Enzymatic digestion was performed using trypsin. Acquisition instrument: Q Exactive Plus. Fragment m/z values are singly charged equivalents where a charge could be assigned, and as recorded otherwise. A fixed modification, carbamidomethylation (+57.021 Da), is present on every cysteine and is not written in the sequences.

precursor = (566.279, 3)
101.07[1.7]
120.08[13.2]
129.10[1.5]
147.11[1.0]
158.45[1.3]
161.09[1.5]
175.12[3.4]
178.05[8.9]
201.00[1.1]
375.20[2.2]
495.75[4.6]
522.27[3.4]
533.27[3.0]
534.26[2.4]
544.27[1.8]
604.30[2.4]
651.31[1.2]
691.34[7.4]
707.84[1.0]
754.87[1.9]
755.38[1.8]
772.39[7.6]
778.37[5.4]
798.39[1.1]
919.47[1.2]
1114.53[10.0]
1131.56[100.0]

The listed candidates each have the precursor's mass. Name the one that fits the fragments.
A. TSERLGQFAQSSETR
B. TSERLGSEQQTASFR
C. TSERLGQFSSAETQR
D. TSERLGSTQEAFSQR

It is C, TSERLGQFSSAETQR. In terms of matched b and y ions, the counts are 7 for A, 3 for B, 9 for C and 3 for D.

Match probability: 0.99
Marked peaks: 175.12 [y1], 533.27 [y4], 604.30 [y5], 691.34 [y6], 778.37 [y7], 754.87 [y13^2+], 798.39 [y14^2+], 772.39 [b7], 919.47 [b8], 161.09 [a2], 101.07 [imm Q], 120.08 [imm F]